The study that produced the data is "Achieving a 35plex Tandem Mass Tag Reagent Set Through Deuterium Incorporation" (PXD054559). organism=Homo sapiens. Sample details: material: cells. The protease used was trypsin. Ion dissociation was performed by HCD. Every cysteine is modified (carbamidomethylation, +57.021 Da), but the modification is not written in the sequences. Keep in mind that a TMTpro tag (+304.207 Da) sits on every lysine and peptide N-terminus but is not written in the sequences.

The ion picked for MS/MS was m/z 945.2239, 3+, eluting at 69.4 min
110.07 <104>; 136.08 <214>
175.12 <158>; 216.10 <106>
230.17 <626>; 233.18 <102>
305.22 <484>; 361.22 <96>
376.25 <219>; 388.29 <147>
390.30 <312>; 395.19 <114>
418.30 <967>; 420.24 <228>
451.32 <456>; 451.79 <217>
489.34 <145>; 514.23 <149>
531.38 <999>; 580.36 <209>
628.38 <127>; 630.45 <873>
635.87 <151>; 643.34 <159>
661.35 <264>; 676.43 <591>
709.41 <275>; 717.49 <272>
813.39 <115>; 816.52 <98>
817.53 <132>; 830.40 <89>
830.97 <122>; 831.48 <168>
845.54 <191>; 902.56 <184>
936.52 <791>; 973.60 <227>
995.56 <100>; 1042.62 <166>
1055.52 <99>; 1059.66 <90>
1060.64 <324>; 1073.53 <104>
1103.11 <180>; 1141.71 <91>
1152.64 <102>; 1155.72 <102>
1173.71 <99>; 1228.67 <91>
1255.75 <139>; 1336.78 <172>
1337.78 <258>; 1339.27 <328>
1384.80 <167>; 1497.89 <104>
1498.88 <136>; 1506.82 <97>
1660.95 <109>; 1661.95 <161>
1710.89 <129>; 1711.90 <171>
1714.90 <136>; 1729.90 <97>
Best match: LLVSQGASIYIENKEEK, near certain
Modifications: only the fixed ones
Elemental formula: C109[13C]21H216N24[15N]6O38
Calculated monoisotopic mass: 2832.6418 Da
Intensity explained: 54%
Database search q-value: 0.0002
Observed mass: 2832.650 Da
Residues the ladder does not order: none
Peak annotations:
110.07 <104> <unknown>; 136.08 <214> <Y immonium>
175.12 <158> <unknown>; 216.10 <106> <int SQ>
230.17 <626> <unknown>; 233.18 <102> <unknown>
305.22 <484> <intact tag>; 361.22 <96> <unknown>
376.25 <219> <unknown>; 388.29 <147> <unknown>
390.30 <312> <a1>; 395.19 <114> <unknown>
418.30 <967> <b1>; 420.24 <228> <unknown>
451.32 <456> <y1>; 451.79 <217> <unknown>
489.34 <145> <unknown>; 514.23 <149> <unknown>
531.38 <999> <b2>; 580.36 <209> <y2>
628.38 <127> <y5^2>; 630.45 <873> <b3>
635.87 <151> <unknown>; 643.34 <159> <unknown>
661.35 <264> <unknown>; 676.43 <591> <unknown>
709.41 <275> <y3>; 717.49 <272> <b4>
813.39 <115> <unknown>; 816.52 <98> <unknown>
817.53 <132> <unknown>; 830.40 <89> <unknown>
830.97 <122> <y8^2>; 831.48 <168> <unknown>
845.54 <191> <b5>; 902.56 <184> <b6>
936.52 <791> <unknown>; 973.60 <227> <b7>
995.56 <100> <unknown>; 1042.62 <166> <b8-H2O>
1055.52 <99> <unknown>; 1059.66 <90> <unknown>
1060.64 <324> <b8>; 1073.53 <104> <unknown>
1103.11 <180> <unknown>; 1141.71 <91> <y4>
1152.64 <102> <unknown>; 1155.72 <102> <b9-H2O>
1173.71 <99> <b9>; 1228.67 <91> <unknown>
1255.75 <139> <y5>; 1336.78 <172> <b10>
1337.78 <258> <b10+i>; 1339.27 <328> <unknown>
1384.80 <167> <y6>; 1497.89 <104> <y7>
1498.88 <136> <unknown>; 1506.82 <97> <unknown>
1660.95 <109> <y8>; 1661.95 <161> <y8+i>
1710.89 <129> <unknown>; 1711.90 <171> <unknown>
1714.90 <136> <unknown>; 1729.90 <97> <unknown>